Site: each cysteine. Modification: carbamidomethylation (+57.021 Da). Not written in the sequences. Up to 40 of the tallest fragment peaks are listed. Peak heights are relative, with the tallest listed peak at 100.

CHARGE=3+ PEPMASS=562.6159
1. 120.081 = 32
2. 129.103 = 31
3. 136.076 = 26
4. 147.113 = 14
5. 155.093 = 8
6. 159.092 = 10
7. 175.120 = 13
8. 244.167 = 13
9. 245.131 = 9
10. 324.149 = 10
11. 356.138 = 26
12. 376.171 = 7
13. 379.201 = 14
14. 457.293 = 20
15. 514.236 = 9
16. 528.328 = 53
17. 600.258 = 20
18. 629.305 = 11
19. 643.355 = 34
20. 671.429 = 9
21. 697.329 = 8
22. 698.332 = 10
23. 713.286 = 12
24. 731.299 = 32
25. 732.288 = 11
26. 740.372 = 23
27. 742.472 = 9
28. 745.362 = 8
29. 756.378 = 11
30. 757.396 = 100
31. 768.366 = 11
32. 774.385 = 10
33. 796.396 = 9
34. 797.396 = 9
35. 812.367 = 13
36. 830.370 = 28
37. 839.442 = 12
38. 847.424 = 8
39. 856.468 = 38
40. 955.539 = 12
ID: HW(+31.99)PFMVVNDAGRPK
Certainty: 0.85
Modifications: dioxidation on W2; Elemental formula: C76H112N22O20S; Monoisotopic mass: 1684.8144 Da; Precursor error: +6.8 ppm; Share of listed intensity explained: 74%; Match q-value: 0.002; Neutral mass: 1684.826 Da
Labelled peaks:
147.11	y1
244.17	y2
457.29	y4
528.33	y5
643.36	y6
757.40	y7
379.20	y7^2
856.47	y8
955.54	y9
356.14	b2
600.26	b4
731.30	b5
830.37	b6
129.10	y1-H2O
740.37	y7-NH3
839.44	y8-NH3
713.29	b5-H2O
812.37	b6-H2O
245.13	int(PF)
376.17	int(PFM)
120.08	immonium F
159.09	immonium W

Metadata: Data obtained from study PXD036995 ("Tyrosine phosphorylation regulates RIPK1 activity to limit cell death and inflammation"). Taxonomy: Homo sapiens. Experimental condition: strain: HEK293T; material: cells; genotype: overexpression of Flag-tagged human RIPK1; treatment: anti-Flag pull-down of Flag-RIPK1; extract: anti-Flag immunoprecipitate, in-gel tryptic digest. Cleaved with trypsin. Spectra were acquired by HCD fragmentation; the instrument was Orbitrap Fusion.